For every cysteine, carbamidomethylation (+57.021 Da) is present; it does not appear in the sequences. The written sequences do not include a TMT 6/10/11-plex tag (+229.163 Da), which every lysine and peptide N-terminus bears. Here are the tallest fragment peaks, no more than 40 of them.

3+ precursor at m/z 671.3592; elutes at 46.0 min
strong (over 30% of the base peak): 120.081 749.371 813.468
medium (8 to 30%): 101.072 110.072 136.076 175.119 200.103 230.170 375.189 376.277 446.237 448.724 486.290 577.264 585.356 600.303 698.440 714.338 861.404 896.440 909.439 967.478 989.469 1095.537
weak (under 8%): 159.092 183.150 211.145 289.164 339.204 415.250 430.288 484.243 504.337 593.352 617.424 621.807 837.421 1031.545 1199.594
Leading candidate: NAAVIDPLQFHMGVDR
Conf.: 99%
Not ruled out: -
Error: +2.3 ppm
Cleavages seen: 10 of 15
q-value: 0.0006
From protein: Ribosomal protein S6 kinase (Rps6ka5, D3ZY17)
Residues: 415-430
Precursor neutral mass: 2011.056 Da
Residues whose order the peaks leave open: N1-A2, P7-L8, H11-M12, G13-D15
Fragment ions:
imm(Q)	101.072
imm(H)	110.072
imm(F)	120.081
y(1)	175.119
PL-CO internal	183.150
PL internal	211.145
whole tag	230.170
PLQ internal	339.204
b(2)	415.250
y(4)	446.237
b(3)	486.290
b(4)	585.356
y(10)^2	600.303
b(5)	698.440
y(6)	714.338
b(6)	813.468
y(7)	861.404
y(8)	989.469
y(10)	1199.594

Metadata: Organism of origin: Rattus norvegicus. The study asks how gonadotropin-releasing hormone (GnRH) stimulation changes protein abundance and protein phosphorylation in the rat adenohypophysis, in relation to FSH synthesis and secretion. Male rats received a GnRH analog (gonadorelin) or served as negative controls, three pooled replicates per group. Samples were TMT-labelled, combined, fractionated by high-pH HPLC and analysed for the proteome and an IMAC-enriched phosphoproteome. Experimental condition: material: adenohypophysis; multiplexed conditions: negative control and GnRH (gonadorelin) treated. The sample was digested using trypsin. Instrument: Q Exactive HF; fragmentation: HCD.